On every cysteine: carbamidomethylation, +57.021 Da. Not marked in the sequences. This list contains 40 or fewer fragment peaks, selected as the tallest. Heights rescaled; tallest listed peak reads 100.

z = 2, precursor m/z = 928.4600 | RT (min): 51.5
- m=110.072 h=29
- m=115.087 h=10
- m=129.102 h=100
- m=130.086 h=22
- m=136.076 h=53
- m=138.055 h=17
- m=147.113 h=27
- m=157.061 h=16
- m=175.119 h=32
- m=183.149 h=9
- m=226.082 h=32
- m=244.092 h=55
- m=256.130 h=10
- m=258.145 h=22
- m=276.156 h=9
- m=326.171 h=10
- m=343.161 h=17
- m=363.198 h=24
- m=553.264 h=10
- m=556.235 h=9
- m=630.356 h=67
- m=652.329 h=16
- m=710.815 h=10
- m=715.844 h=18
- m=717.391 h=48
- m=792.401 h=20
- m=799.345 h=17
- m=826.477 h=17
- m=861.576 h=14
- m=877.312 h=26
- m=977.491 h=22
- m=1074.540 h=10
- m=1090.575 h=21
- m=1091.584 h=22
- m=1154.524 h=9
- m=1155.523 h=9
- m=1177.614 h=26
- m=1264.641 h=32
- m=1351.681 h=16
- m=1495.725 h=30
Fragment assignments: y3 +SRT = 363.198, y6 +PAV = 630.356, y7 +S = 717.391, y10 +YPI = 1090.575, y11 +S = 1177.614, y12 +S = 1264.641, y13 +S = 1351.681, y15 +GS = 1495.725, b2-H2O = 157.061, b3-H2O = 244.092, b4-H2O = 343.161, int SPA = 256.130, int AVS = 258.145, immonium Y = 136.076, y10 13C = 1091.584
Candidate: SSSVGSSSSYPISPAVSRT
Confidence: 90%
Calculated mass: 1854.8959 Da
Bonds covered: 8 of 18
Species: Homo sapiens
Residues whose order the peaks leave open: S1-V4, G5-S6, Y10-I12, P14-V16, S17-T19

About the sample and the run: The origin of the sample is Homo sapiens. Sample details: material: peripheral blood mononuclear cells; treatment: inflammatory stimulation; extract: nuclear proteins; method: Q Exactive LC-MS/MS. The method of fragmentation was HCD.